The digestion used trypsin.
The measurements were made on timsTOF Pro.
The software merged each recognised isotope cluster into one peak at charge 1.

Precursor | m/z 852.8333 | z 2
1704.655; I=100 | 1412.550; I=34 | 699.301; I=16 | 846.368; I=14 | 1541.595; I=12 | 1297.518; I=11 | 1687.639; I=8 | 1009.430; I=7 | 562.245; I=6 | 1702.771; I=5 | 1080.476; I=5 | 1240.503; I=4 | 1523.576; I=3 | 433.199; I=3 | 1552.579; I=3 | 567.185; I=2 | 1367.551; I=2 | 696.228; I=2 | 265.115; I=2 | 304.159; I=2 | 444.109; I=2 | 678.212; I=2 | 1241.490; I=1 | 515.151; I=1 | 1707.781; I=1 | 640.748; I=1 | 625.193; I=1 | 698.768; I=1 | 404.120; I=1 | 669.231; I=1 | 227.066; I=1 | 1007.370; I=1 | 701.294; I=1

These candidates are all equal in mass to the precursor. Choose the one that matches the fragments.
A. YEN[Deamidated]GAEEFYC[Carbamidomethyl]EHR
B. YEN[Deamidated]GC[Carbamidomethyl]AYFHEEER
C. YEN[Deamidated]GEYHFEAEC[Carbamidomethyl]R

YEN[Deamidated]GC[Carbamidomethyl]AYFHEEER, listed as B.

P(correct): 0.99
Peak identities:
* 265.115 = a2
* 304.159 = y2
* 404.120 = int(N[Deamidated]GC[Carbamidomethyl]A)
* 433.199 = y3
* 562.245 = y4
* 625.193 = b5
* 640.748 = y10-NH3²⁺
* 678.212 = b6-H2O
* 696.228 = b6
* 699.301 = y5
* 846.368 = y6
* 1009.430 = y7
* 1080.476 = y8
* 1240.503 = y9
* 1297.518 = y10
* 1412.550 = y11
* 1523.576 = y12-H2O
* 1541.595 = y12
* 1704.655 = precursor